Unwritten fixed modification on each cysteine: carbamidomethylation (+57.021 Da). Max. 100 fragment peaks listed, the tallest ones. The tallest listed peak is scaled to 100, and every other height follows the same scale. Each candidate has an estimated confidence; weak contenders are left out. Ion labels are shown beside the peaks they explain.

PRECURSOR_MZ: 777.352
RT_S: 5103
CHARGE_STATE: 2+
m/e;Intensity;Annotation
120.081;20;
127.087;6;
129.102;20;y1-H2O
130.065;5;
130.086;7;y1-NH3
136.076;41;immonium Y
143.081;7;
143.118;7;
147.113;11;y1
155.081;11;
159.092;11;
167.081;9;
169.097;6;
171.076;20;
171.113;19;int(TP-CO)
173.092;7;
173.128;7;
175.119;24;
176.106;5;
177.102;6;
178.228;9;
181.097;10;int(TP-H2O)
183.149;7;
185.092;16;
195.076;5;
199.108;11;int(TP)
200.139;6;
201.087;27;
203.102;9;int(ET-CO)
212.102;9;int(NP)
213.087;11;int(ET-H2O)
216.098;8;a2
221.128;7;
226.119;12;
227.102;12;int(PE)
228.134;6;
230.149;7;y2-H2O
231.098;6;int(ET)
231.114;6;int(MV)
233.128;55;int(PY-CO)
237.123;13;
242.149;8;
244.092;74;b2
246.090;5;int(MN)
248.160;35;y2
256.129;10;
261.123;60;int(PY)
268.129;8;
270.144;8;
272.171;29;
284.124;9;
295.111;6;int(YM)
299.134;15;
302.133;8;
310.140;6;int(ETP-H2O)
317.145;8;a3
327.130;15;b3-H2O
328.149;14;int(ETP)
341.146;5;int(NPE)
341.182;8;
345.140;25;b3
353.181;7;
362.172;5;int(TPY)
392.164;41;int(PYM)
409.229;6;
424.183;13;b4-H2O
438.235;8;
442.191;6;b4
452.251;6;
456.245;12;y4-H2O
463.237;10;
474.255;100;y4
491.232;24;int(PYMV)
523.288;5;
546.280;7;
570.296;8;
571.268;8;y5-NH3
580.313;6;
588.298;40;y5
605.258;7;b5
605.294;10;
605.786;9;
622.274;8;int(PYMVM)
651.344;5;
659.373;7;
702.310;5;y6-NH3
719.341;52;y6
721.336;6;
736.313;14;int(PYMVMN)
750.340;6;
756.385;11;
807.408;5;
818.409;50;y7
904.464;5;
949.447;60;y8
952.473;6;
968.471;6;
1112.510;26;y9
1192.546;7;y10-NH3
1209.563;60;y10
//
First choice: [+43.0058]-AETPYMVMNPETK
Estimated confidence: 85%
Calculated monoisotopic mass: 1552.6902 Da
Matched intensity: 67%
Precursor neutral mass: 1552.689 Da
Residues the ladder does not order: A1-E2, P10-E11

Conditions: The origin of the sample is Homo sapiens. Recorded for this sample: material: annulus fibrosus; treatment: ex vivo explant culture with heavy arginine and lysine in hypoxia (1% oxygen); time: 7 days; medium: arginine- and lysine-free alpha-MEM with 10% dialysed FBS, Arg6 and Lys4. The digestion used trypsin. Fragmentation: HCD; instrument: Orbitrap Fusion Lumos.